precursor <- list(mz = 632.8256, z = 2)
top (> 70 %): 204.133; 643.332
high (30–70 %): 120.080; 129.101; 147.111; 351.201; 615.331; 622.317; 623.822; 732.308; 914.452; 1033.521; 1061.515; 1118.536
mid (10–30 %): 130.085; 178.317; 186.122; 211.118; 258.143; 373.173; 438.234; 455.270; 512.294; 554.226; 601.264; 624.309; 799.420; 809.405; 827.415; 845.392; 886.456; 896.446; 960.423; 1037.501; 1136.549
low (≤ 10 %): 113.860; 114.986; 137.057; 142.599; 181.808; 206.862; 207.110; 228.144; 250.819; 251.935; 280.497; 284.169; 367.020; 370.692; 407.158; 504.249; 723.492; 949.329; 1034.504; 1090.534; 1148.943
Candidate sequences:
- ARVQGMPSSFGK	firm
Precursor mass error: -2.2 ppm
Backbone bonds with an ion: 9 of 11
Peak labels:
m/z 147.111: y1
m/z 204.133: y2
m/z 351.201: y3
m/z 438.234: y4
m/z 622.317: y6
m/z 1037.501: y10
m/z 228.144: b2
m/z 455.270: b4
m/z 512.294: b5
m/z 643.332: b6
m/z 370.692: b7++
m/z 827.415: b8
m/z 914.452: b9
m/z 1061.515: b10
m/z 1118.536: b11
m/z 129.101: y1-H2O
m/z 130.085: y1-NH3
m/z 186.122: y2-H2O
m/z 211.118: b2-NH3
m/z 809.405: b8-H2O
m/z 896.446: b9-H2O
m/z 799.420: a8
m/z 886.456: a9
m/z 1033.521: a10
m/z 1090.534: a11
m/z 623.822: prec-H2O++
m/z 624.309: prec-NH3++
m/z 120.080: imm. F

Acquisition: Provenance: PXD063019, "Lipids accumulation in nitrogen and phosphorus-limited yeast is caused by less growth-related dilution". Organisms in this study: Yarrowia lipolytica and Rhodotorula toruloides. Recorded for this sample: strain: IFO0880; material: cells; method: label-free data-dependent acquisition, Orbitrap Fusion Lumos. Proteolytic enzyme: trypsin. How were the ions fragmented? By HCD.